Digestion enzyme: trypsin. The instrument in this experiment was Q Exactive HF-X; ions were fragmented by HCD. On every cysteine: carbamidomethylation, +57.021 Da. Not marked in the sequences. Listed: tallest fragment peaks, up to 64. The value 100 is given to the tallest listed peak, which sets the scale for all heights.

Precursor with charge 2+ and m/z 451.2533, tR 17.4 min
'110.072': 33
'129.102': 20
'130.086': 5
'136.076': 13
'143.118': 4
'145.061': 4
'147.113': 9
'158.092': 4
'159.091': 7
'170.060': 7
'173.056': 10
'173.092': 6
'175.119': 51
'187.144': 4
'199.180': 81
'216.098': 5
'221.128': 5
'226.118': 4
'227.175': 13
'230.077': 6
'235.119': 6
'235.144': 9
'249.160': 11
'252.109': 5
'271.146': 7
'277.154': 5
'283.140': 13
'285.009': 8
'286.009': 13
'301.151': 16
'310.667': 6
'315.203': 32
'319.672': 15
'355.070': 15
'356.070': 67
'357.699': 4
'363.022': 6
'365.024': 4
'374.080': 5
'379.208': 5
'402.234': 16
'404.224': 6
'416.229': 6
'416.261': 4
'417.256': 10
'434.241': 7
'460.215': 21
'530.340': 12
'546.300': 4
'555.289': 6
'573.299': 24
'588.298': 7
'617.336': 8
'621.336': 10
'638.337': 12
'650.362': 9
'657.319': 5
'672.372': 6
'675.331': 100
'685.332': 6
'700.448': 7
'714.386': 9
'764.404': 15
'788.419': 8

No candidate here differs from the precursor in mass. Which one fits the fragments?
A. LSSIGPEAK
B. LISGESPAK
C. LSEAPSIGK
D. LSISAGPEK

Option: B; peptide: LISGESPAK. Matched b and y ions stand at 2 for A, 7 for B, 2 for C and 3 for D.

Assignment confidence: high, 99%
Assigned peaks:
| m/z | ion |
|---|---|
| 147.113 | y1 |
| 315.203 | y3 |
| 402.234 | y4 |
| 588.298 | y6 |
| 675.331 | y7 |
| 788.419 | y8 |
| 227.175 | b2 |
| 129.102 | y1-H2O |
| 130.086 | y1-NH3 |
| 657.319 | y7-H2O |
| 199.180 | a2 |